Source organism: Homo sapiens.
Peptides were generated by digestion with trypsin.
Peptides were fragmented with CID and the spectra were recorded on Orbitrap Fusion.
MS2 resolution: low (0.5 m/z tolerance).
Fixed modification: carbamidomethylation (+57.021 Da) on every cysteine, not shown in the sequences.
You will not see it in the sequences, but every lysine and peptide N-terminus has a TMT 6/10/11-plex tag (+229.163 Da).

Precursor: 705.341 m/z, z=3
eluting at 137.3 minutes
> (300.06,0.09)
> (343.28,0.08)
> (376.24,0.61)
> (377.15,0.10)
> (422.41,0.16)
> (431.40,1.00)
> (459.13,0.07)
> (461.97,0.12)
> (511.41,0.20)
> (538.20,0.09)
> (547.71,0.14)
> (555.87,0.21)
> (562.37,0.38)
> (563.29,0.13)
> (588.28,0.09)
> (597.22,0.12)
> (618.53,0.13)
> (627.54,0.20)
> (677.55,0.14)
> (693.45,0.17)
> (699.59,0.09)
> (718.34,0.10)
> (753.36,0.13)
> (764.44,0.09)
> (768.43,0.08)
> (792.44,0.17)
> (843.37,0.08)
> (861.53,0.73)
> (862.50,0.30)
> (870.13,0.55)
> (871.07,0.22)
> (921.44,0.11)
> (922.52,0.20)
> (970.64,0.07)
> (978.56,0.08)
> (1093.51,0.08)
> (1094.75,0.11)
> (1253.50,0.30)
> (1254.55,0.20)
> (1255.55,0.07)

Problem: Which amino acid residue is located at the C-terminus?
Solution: The residue is lysine (K).

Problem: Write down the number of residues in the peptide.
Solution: Residues: 14.

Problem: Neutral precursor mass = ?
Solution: Taking the proton mass 1.00728 off the m/z and then multiplying by 3 gives 2113.001 Da.

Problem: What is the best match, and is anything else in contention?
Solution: LFGNMEGDCPSDWK (confidence 0.99)

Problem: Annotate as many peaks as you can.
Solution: 343.28 b1; 376.24 y1; 377.15 y1 isotope; 431.40 y5^2+; 511.41 y6^2+; 538.20 b8-18^2+; 547.71 b8^2+; 562.37 y2; 563.29 y2 isotope; 588.28 y8-18^2+; 597.22 y8^2+; 618.53 b9-18^2+; 627.54 b9^2+; 699.59 precursor-18^3+; 718.34 y10-18^2+; 764.44 y4; 792.44 b5; 843.37 y5-18; 861.53 y5; 862.50 y5 isotope; 870.13 b13^2+; 921.44 b6; 978.56 b7; 1093.51 b8; 1253.50 b9; 1254.55 b9 isotope

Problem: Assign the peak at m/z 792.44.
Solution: m/z 792.44 is due to b5, that is, the first 5 residues (LFGNM), charge 1+.

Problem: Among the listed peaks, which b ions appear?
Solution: b1, b5, b6, b7, b8, b9 and b13.